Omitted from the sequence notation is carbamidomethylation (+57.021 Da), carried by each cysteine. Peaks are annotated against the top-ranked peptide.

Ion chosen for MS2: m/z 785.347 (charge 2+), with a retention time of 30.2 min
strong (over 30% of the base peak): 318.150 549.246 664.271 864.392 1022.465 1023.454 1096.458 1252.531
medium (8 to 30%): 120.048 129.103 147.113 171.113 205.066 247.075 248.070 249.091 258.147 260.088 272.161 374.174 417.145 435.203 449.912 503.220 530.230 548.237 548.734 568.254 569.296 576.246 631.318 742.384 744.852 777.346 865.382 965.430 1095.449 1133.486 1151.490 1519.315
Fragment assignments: 147.113 = y1 | 435.203 = y3 | 549.246 = y4 | 664.271 = y5 | 777.346 = y6 | 864.392 = y7 | 965.430 = y8 | 1022.465 = y9 | 1151.490 = y10 | 576.246 = y10(2+) | 1252.531 = y11 | 171.113 = b2 | 318.150 = b3 | 548.237 = b5 | 129.103 = y1-H2O | 258.147 = y2-NH3 | 503.220 = y9-NH3(2+) | 1133.486 = y10-H2O | 530.230 = b5-H2O | 205.066 = int GM(ox) | 249.091 = int M(ox)T
Match: LGM(ox)TEGTSLDNCQK
Reliability: 0.99
Elemental formula: C61H104N18O26S2
Theoretical neutral mass: 1568.6811 Da
Share of listed intensity explained: 62%
Bond coverage: 11 of 13
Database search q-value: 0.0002
Observed mass: 1568.679 Da

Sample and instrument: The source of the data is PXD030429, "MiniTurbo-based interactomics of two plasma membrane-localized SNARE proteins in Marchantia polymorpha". Sample: Marchantia polymorpha. Proteins were digested with trypsin. Which instrument and fragmentation? Q Exactive and HCD.